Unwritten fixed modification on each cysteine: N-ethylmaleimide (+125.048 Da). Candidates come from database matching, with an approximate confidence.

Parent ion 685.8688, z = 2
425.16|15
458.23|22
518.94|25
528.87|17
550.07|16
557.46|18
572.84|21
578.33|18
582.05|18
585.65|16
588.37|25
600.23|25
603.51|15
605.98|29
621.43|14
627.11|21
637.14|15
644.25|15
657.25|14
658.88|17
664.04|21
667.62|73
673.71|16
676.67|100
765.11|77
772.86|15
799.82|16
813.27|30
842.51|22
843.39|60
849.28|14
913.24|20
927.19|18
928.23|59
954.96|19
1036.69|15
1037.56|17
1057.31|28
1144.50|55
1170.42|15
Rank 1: LLSEYGSYIIGR (99%)
Calculated mass: 1369.7242 Da
Cleavages seen: 6 of 11
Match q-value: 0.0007
Residues the ladder does not order: G6-S7, I9-R12
Annotated peaks:
b4-18: 425.16
y4: 458.23
y10^2: 572.84
b5: 605.98
y5: 621.43
precursor-18^2: 676.67
y7: 765.11
b8: 913.24
y8: 928.23
y9: 1057.31
y10: 1144.50

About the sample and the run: The proteins had been digested by trypsin. Tandem mass spectra were obtained on Orbitrap Fusion Lumos by means of CID fragmentation. Fragment masses are of low resolution, good to about 0.5 m/z.